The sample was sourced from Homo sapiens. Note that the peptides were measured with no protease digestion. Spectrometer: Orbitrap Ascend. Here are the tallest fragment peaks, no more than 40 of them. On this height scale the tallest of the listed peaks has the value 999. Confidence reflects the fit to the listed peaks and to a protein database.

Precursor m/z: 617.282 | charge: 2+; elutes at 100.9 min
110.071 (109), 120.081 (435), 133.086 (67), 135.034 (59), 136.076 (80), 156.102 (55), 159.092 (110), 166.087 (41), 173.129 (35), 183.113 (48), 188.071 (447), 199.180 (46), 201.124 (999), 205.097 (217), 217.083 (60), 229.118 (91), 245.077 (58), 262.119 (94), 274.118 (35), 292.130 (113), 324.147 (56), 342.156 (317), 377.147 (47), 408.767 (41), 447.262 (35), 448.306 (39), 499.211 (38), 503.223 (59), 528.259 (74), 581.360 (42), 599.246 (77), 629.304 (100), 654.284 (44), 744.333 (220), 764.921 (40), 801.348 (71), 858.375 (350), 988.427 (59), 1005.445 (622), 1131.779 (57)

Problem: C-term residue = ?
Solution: Tryptophan, written W.

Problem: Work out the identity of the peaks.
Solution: 205.097 = y1, 342.156 = y2, 528.259 = y4, 629.304 = y5, 744.333 = y6, 858.375 = y7, 1005.445 = y8, 503.223 = y8^2+, 229.118 = b2, 324.147 = y2-18, 201.124 = a2, 217.083 = internal-DT, 262.119 = internal-FN, 377.147 = internal-FND, 110.071 = imm. H, 120.081 = imm. F, 159.092 = imm. W

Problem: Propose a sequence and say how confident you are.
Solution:
1. DIFNDTSVHW | 99%